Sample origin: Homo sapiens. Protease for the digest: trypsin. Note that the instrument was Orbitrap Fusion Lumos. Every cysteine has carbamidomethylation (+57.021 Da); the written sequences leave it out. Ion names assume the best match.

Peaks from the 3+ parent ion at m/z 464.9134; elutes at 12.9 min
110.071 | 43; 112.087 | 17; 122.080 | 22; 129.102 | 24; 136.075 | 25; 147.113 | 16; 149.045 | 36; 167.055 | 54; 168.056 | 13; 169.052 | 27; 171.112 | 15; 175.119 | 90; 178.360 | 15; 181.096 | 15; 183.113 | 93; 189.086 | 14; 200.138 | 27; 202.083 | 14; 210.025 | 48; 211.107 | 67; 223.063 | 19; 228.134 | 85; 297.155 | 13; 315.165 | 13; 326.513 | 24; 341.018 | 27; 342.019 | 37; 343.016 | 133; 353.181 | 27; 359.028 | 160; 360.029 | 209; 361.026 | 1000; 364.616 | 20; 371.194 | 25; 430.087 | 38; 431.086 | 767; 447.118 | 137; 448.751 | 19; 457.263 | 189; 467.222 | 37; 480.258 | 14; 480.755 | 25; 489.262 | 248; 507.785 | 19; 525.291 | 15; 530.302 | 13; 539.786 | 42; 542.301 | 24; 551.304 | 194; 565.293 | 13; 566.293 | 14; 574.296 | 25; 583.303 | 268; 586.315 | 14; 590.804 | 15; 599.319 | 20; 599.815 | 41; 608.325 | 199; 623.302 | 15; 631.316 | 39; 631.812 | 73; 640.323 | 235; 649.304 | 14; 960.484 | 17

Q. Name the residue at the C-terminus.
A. The residue is arginine (R).

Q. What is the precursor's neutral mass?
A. 1391.718 Da; that is (m/z − 1.00728) times 3.

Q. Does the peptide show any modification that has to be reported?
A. Yes, modified as follows: oxidation on M10.

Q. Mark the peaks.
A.
imm R-17: 112.087
y1: 175.119
a2: 200.138
b2-17: 211.107
b2: 228.134
b3-18: 297.155
b3: 315.165
y8-64^2: 457.263
y8-18^2: 480.258
y8^2: 489.262
y9-64^2: 507.785
y9^2: 539.786
y10-64^2: 551.304
y10-18^2: 574.296
y10^2: 583.303
y11-64^2: 608.325
y11-18^2: 631.316
y11-17^2: 631.812
y11^2: 640.323
y5-17: 649.304
y8-17: 960.484

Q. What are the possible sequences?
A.
1. LNSTPTITSM(ox)RR (high)

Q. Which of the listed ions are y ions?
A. y1, y8, y9, y10 and y11.

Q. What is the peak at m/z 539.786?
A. What appears at m/z 539.786 is y9^2, namely the last 9 residues (TPTITSMRR), charge 2+.